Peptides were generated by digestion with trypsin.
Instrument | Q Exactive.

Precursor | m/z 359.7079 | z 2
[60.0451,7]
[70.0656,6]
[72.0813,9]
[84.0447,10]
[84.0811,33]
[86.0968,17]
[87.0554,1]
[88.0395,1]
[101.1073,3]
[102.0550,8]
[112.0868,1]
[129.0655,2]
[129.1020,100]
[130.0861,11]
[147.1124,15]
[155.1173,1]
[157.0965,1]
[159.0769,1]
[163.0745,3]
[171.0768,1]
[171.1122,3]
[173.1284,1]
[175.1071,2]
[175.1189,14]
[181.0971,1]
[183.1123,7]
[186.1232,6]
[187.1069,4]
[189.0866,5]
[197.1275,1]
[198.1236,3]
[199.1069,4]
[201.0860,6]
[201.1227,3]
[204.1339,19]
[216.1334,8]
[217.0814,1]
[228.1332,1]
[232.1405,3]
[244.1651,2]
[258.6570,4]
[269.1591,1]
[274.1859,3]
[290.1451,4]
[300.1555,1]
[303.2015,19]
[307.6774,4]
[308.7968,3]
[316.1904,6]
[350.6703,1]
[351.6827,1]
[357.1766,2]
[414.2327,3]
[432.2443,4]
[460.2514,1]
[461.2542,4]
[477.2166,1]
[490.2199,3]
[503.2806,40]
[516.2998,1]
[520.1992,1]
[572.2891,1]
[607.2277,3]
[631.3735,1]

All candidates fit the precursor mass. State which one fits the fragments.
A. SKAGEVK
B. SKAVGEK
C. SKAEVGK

C

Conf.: high
Ion assignments: {"60.0451": "a(1)", "72.0813": "immonium V", "84.0447": "immonium E-H2O", "84.0811": "immonium K-NH3", "101.1073": "immonium K", "102.0550": "immonium E", "129.1020": "y(1)-H2O", "130.0861": "y(1)-NH3", "147.1124": "y(1)", "186.1232": "y(2)-H2O", "187.1069": "y(2)-NH3", "198.1236": "b(2)-H2O", "199.1069": "b(2)-NH3", "204.1339": "y(2)", "216.1334": "b(2)", "269.1591": "b(3)-H2O", "300.1555": "int. AEV", "303.2015": "y(3)", "307.6774": "y(6)-NH3++", "316.1904": "y(6)++", "357.1766": "int. AEVG", "414.2327": "y(4)-H2O", "432.2443": "y(4)", "503.2806": "y(5)", "631.3735": "y(6)"}